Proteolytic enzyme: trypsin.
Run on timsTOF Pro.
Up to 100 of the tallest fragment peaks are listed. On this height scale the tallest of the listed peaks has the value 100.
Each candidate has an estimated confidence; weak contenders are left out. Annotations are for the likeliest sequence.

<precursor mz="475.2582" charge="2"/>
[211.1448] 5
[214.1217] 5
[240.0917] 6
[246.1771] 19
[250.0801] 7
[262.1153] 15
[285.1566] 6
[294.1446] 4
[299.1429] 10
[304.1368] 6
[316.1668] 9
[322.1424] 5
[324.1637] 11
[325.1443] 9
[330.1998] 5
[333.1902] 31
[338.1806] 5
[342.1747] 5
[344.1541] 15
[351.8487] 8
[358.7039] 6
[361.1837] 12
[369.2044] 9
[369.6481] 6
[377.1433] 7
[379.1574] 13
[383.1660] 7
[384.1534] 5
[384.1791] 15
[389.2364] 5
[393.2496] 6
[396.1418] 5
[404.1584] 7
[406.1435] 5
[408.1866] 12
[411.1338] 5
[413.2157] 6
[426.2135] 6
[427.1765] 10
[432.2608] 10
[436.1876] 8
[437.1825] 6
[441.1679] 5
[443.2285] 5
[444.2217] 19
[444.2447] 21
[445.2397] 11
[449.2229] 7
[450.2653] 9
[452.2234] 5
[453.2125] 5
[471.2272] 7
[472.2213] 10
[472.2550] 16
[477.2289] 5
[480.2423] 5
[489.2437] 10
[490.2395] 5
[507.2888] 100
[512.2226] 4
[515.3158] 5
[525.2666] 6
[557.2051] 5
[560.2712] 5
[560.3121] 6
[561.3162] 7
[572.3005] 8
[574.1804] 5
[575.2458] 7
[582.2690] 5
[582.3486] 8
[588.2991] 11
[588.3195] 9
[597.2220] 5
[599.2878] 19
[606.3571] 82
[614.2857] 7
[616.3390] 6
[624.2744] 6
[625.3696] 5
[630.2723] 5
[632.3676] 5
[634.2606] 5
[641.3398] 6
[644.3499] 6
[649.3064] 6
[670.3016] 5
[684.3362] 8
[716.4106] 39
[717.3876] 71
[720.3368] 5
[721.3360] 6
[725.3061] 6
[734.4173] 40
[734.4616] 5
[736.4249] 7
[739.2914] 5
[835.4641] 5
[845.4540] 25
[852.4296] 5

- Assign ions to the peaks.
  y(2) = 246.1771 | int. GGF = 262.1153 | a(3) = 316.1668 | int. QVGG = 342.1747 | b(3) = 344.1541 | int. VGGF = 361.1837 | y(3) = 393.2496 | y(4)-H2O = 432.2608 | b(4) = 443.2285 | y(4) = 450.2653 | y(5) = 507.2888 | y(6) = 606.3571 | y(7)-NH3 = 717.3876 | y(7) = 734.4173 | y(8)-NH3 = 845.4540

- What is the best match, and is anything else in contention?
  SQQVGGFVK
Estimated probability: 0.99

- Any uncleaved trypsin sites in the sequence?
  Count: 0.

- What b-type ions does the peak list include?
  b3 and b4.

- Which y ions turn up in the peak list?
  y2, y3, y4, y5, y6 and y7.

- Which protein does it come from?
  Carboxypeptidase (ctsa, A0A060WYC3, Oncorhynchus mykiss), residues 425 to 433 (shared; other genes: 2).